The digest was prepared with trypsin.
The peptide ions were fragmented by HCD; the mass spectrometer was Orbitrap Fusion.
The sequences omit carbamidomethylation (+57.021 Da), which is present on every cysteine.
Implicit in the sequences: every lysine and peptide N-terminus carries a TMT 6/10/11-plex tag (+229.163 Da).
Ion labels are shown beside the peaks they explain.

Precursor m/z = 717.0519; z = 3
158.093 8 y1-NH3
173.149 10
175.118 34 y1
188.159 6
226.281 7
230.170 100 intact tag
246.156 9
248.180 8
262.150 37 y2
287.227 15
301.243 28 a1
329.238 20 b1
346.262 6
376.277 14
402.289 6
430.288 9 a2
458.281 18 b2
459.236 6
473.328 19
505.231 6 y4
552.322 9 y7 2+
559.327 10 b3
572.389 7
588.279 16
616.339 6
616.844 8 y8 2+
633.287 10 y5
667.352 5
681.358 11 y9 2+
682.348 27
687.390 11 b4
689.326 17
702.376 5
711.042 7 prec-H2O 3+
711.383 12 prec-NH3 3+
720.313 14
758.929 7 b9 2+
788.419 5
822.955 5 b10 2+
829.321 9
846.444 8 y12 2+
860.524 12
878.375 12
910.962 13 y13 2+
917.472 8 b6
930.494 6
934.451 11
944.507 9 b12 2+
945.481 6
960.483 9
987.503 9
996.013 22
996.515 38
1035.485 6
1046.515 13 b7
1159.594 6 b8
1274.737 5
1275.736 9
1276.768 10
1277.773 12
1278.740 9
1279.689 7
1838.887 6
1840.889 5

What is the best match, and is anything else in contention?
VETQTEELKQNESR
Estimated confidence: 99%